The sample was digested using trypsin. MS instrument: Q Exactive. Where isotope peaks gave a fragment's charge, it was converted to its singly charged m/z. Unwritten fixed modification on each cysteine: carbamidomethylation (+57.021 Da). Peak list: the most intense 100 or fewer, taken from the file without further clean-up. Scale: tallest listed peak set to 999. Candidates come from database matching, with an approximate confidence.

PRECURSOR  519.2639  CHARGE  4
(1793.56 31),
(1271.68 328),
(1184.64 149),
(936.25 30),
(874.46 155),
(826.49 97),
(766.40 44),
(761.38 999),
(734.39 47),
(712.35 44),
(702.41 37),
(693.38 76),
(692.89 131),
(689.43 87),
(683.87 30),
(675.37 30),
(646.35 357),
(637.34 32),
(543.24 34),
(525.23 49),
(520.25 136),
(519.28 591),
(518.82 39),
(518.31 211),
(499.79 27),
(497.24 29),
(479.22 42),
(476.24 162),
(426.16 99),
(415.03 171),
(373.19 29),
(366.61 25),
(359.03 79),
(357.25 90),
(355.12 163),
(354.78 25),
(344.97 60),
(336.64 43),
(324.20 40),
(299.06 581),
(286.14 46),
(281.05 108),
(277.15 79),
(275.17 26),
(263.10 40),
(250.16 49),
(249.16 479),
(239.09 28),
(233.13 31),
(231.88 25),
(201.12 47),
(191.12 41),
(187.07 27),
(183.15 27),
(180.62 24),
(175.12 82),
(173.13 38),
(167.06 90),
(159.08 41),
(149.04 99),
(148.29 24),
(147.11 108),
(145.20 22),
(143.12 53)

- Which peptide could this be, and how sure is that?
  EGADAVM(+15.99)LSGETAHGKFPLK
Confidence: 0.99

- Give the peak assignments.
  1271.68: y12, 355.12: b4-H2O, 1184.64: y11, 692.89: y13^2, 147.11: y1, 426.16: b5-H2O, 826.49: y7, 357.25: y3, 689.43: y6, 525.23: b6-H2O, 286.14: int(DAV), 766.40: y14^2, 159.08: a2, 543.24: b6, 683.87: y13-H2O^2, 499.79: y9^2, 187.07: b2

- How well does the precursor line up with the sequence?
  A theoretical m/z of 519.2623 puts the error at +3.1 ppm.

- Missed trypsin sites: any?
  Uncut after K16; total 1.

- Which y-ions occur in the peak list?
  y1, y3, y6, y7, y9, y11, y12, y13 and y14.